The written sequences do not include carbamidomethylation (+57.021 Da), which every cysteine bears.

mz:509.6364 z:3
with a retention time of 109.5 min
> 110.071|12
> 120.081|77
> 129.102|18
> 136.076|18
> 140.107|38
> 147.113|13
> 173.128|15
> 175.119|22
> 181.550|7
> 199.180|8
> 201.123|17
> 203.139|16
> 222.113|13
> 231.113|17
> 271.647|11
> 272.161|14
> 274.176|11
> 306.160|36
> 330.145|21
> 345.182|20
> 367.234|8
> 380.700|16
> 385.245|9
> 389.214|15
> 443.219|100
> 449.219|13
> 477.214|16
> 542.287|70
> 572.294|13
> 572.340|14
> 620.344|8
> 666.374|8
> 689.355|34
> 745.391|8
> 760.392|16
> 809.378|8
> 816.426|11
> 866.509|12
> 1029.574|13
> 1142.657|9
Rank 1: ISK(prop)LYGDLK(prop)HLK
How sure: 0.40
Other candidates: other, probability 0.60
Neutral mass: 1525.887 Da
Labelled peaks: 136.08: imm Y, 129.10: y1-18, 201.12: b2, 173.13: a2, 1029.57: y8, 147.11: y1, 110.07: imm H, 866.51: y7, 385.25: b3, 1142.66: y9, 367.23: b3-18

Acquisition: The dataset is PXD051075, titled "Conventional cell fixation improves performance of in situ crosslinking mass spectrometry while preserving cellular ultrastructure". Species listed for the study: Escherichia coli and Homo sapiens. The sample: strain: A549; material: cells; treatment: no fixation; dose: 1 mM labeling reagent; time: 30 min labeling; medium: Ham's F-12K with 10% FBS. Cleavage enzyme: trypsin. The peptide ions were fragmented by HCD; the mass spectrometer was Orbitrap Eclipse.